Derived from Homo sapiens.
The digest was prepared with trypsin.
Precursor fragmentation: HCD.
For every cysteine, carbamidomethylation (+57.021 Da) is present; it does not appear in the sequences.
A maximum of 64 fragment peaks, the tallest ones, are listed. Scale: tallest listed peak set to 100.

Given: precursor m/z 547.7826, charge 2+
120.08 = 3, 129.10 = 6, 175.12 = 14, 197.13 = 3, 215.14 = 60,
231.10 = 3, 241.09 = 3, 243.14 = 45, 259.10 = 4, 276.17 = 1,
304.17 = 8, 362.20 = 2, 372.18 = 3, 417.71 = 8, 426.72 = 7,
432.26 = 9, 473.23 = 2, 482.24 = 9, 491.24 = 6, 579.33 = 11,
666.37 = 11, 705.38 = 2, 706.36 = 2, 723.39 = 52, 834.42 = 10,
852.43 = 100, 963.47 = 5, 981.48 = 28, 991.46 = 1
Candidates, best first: {"LEEGSFKER": 0.99}
Calculated monoisotopic mass: 1093.5404 Da
Precursor mass error: +9.4 ppm
Share of listed intensity explained: 97%
Cleavages seen: 8 of 8
Neutral mass: 1093.551 Da
Residues whose order the peaks leave open: none
What each peak is: imm F at 120.08, y1+ at 175.12, a2+ at 215.14, internal EE-CO at 231.10, internal EE-H2O at 241.09, b2+ at 243.14, internal EE at 259.10, internal FK at 276.17, y2+ at 304.17, y6++ at 362.20, b3+ at 372.18, y7-H2O++ at 417.71, y7++ at 426.72, y3+ at 432.26, y8-H2O++ at 482.24, y8++ at 491.24, y4+ at 579.33, y5+ at 666.37, y6-H2O+ at 705.38, y6-NH3+ at 706.36, y6+ at 723.39, y7-H2O+ at 834.42, y7+ at 852.43, y8-H2O+ at 963.47, y8+ at 981.48